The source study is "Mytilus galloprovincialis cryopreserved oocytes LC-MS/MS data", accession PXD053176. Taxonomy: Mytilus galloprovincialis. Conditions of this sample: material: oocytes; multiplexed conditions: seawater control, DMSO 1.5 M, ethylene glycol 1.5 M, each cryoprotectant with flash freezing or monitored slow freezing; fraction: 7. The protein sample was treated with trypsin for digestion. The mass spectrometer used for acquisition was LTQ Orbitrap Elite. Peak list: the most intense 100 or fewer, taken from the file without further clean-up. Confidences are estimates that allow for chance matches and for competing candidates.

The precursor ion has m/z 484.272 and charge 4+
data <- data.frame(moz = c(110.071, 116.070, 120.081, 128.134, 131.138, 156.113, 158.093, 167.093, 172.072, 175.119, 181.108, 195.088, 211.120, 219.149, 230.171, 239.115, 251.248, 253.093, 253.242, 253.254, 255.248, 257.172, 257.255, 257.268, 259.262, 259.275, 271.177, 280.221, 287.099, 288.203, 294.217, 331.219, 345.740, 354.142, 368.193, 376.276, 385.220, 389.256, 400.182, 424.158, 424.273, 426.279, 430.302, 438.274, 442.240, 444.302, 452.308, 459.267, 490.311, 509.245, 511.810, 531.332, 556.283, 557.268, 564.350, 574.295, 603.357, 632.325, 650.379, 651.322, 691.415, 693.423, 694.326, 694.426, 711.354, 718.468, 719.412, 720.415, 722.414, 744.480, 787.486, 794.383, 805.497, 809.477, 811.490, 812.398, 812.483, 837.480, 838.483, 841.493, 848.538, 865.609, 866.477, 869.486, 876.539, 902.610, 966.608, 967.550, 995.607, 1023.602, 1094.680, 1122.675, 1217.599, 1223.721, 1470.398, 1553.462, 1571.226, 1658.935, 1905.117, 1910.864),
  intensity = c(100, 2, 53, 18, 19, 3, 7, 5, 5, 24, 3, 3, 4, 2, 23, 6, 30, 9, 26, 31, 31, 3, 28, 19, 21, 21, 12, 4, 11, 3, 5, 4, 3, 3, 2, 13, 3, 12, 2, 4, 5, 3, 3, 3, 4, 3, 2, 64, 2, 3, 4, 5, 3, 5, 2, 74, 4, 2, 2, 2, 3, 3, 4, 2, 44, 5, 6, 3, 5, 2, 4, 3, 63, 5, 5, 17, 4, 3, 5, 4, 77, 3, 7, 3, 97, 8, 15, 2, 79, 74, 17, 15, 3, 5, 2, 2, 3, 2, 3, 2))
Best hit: (tmt)-K(tmt)MSAFVTHDGNLR
Probability correct: 99%
Modifications: a TMT 6/10/11-plex tag on the N-terminus and a TMT 6/10/11-plex tag on K1
Elemental formula: C79[13C]8H142N22[15N]2O23S
Calculated mass: 1933.0609 Da
Explained intensity: 70%
Cleavages seen: 11 of 12
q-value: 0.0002
Measured neutral mass: 1933.059 Da
Order not shown by the fragments: G10-N11
Peak labels: 110.071 -> imm H | 120.081 -> imm F | 128.134 -> reporter | 131.138 -> reporter | 158.093 -> y1-NH3+ | 172.072 -> int. GN | 175.119 -> y1+ | 211.120 -> int. TH-CO | 230.171 -> tag ion | 239.115 -> int. TH | 253.093 -> int. HD | 271.177 -> y2-NH3+ | 287.099 -> int. DGN | 288.203 -> y2+ | 294.217 -> b1++ | 354.142 -> int. THD | 385.220 -> y3-NH3+ | 400.182 -> int. DGNL | 424.158 -> int. HDGN | 442.240 -> y4-NH3+ | 459.267 -> y4+ | 556.283 -> y5-H2O+ | 557.268 -> y5-NH3+ | 574.295 -> y5+ | 603.357 -> b7-H2O++ | 694.326 -> y6-NH3+ | 711.354 -> y6+ | 718.468 -> b2+ | 787.486 -> b3-H2O+ | 794.383 -> y7-H2O+ | 805.497 -> b3+ | 812.398 -> y7+ | 848.538 -> a4+ | 876.539 -> b4+ | 995.607 -> a5+ | 1023.602 -> b5+ | 1094.680 -> a6+ | 1122.675 -> b6+ | 1223.721 -> b7+